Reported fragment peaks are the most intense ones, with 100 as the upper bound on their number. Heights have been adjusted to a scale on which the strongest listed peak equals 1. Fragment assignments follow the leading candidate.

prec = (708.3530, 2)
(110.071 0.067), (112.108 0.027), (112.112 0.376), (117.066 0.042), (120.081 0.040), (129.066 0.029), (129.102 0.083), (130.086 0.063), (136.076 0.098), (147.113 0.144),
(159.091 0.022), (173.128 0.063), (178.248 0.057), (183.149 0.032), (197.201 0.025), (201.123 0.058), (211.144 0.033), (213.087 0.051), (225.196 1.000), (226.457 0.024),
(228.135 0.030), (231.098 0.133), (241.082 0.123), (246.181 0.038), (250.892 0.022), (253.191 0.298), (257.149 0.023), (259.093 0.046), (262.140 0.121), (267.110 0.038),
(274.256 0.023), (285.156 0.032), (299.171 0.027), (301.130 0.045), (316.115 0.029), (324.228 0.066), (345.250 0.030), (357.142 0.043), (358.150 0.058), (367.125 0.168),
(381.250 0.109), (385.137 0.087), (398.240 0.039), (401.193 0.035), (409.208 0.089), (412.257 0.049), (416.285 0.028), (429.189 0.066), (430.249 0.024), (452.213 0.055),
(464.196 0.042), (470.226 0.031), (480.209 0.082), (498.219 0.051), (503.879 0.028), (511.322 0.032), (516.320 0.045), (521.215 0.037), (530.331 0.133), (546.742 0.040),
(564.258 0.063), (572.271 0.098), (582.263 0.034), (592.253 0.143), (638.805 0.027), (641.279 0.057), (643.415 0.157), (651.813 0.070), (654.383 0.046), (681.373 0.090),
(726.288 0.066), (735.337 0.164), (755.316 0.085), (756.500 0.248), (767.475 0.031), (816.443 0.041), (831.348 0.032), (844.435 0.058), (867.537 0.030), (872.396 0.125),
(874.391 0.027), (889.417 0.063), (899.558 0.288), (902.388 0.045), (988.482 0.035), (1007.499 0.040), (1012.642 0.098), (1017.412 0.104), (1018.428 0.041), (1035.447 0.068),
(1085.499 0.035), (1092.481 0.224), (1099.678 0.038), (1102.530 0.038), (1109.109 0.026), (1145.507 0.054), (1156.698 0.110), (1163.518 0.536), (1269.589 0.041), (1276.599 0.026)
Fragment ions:
147.113 y1
262.140 y2
409.208 y3
572.271 y4
735.337 y5
872.396 y6
1092.481 y8
546.742 y8²⁺
1163.518 y9
582.263 y9²⁺
1276.599 y10
638.805 y10²⁺
253.191 b2
324.228 b3
381.250 b4
681.373 b6
844.435 b7
1007.499 b8
1269.589 b10
129.102 y1-H2O
130.086 y1-NH3
1018.428 y7-NH3
1145.507 y9-H2O
112.112 a1
225.196 a2
816.443 a7
129.066 int(AG)
301.130 int(YH)
358.150 int(GYH)
429.189 int(AGYH)
464.196 int(YHY)
521.215 int(GYHY)
110.071 H immonium
120.081 F immonium
136.076 Y immonium
Hits:
1) [+26.0157]-LLAGYHYYFDK (moderate)
Precursor neutral mass: 1414.691 Da

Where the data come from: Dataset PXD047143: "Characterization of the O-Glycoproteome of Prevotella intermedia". The specimen is from Prevotella intermedia ATCC 25611 = DSM 20706. Cleaved with trypsin. Measured on Orbitrap Fusion Lumos.